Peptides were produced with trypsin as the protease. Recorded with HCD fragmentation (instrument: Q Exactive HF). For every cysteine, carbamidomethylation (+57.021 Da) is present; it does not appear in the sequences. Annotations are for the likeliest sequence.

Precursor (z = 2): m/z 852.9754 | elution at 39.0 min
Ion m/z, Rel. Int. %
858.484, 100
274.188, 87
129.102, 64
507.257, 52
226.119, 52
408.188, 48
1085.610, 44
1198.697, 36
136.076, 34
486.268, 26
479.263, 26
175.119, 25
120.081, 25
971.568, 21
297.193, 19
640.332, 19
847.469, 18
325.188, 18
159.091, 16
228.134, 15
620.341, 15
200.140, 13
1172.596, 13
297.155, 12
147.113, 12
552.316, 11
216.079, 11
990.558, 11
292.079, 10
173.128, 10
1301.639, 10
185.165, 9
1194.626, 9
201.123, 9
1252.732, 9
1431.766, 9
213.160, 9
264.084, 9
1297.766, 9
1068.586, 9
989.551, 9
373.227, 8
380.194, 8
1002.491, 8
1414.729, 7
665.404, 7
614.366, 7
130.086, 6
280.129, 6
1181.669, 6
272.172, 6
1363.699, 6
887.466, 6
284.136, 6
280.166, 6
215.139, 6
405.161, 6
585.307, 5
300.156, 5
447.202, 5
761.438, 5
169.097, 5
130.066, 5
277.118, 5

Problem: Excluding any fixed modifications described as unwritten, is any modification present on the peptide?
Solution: Yes, the peptide bears cyclisation to pyroglutamate on the N-terminus.

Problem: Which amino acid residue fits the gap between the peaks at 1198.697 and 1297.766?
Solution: A residue mass of 99.068, that of valine (V), matches the observed gap of 99.069.

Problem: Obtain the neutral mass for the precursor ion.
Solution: The expression (m/z − 1.00728) × 2 evaluates to 1703.936 Da.

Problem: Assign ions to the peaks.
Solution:
m/z 120.081: imm. F
m/z 169.097: int(AP)
m/z 175.119: y1
m/z 185.165: int(VL-CO)
m/z 200.140: int(QV-CO)
m/z 213.160: int(VL)
m/z 226.119: int(PQ)
m/z 228.134: int(QV)
m/z 274.188: y2
m/z 280.129: b3
m/z 297.155: int(APQ)
m/z 325.188: int(PQV)
m/z 373.227: int(PFK)
m/z 380.194: a4
m/z 408.188: b4
m/z 479.263: a5
m/z 486.268: y4
m/z 507.257: b5
m/z 552.316: int(PQVLN)
m/z 585.307: int(PFKPD)
m/z 614.366: y5
m/z 620.341: b6
m/z 665.404: int(PQVLNL)
m/z 761.438: y6
m/z 847.469: b8
m/z 858.484: y7
m/z 971.568: y8
m/z 1068.586: y9-NH3
m/z 1085.610: y9
m/z 1181.669: y10-NH3
m/z 1198.697: y10
m/z 1297.766: y11
m/z 1414.729: b13-NH3
m/z 1431.766: b13

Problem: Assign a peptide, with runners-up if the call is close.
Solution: [Gln->pyro-Glu]-QAPQVLNLPFKPDVR (high, 99%)

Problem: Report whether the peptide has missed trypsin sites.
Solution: No missed sites.